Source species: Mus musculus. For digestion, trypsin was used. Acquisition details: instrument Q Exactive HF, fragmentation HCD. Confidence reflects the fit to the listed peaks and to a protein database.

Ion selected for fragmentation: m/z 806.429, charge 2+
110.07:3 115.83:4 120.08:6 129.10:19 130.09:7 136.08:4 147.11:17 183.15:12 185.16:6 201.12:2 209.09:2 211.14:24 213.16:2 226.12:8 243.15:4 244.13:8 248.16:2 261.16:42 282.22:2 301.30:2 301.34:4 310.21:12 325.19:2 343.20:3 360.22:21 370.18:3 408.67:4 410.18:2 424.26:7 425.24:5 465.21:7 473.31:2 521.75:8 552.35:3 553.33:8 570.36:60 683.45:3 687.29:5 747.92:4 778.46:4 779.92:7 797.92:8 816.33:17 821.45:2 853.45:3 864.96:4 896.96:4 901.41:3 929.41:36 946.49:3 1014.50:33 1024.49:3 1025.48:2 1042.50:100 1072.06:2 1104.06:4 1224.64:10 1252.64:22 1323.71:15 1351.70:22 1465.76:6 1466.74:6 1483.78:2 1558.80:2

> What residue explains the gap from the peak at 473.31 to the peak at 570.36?
Here the gap is 97.05, a match for proline (P) with its residue mass of 97.05.

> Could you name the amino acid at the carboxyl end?
Lysine, written K.

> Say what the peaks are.
147.11 is y(1), 261.16 is y(2), 360.22 is y(3), 473.31 is y(4), 570.36 is y(5), 683.45 is y(6), 370.18 is b(3), 687.29 is b(6), 816.33 is b(7), 408.67 is b(7)^2, 929.41 is b(8), 465.21 is b(8)^2, 1042.50 is b(9), 521.75 is b(9)^2, 1252.64 is b(11), 1351.70 is b(12), 129.10 is y(1)-H2O, 130.09 is y(1)-NH3, 243.15 is y(2)-H2O, 244.13 is y(2)-NH3, 343.20 is y(3)-NH3, 553.33 is y(5)-NH3, 410.18 is b(4)-NH3, 1024.49 is b(9)-H2O, 1025.48 is b(9)-NH3, 1014.50 is a(9), 1224.64 is a(11), 1323.71 is a(12), 797.92 is precursor-NH3^2, 183.15 is internal-IP-CO, 185.16 is internal-LV-CO, 211.14 is internal-IP, 213.16 is internal-LV, 310.21 is internal-PLV, 424.26 is internal-PLVN

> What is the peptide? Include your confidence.
[Acetyl]-GNRGMEELIPLVNK [very high]

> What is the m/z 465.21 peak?
m/z 465.21 is labelled b(8)^2, which refers to the first 8 residues (GNRGMEEL), charge 2+.

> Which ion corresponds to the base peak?
mz=1042.50; ion=b(9); description=the first 9 residues (GNRGMEELI), charge 1+

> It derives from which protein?
Dynamin-2 (Dnm2, P39054), residues 2 to 15.

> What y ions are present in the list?
y1, y2, y3, y4, y5 and y6.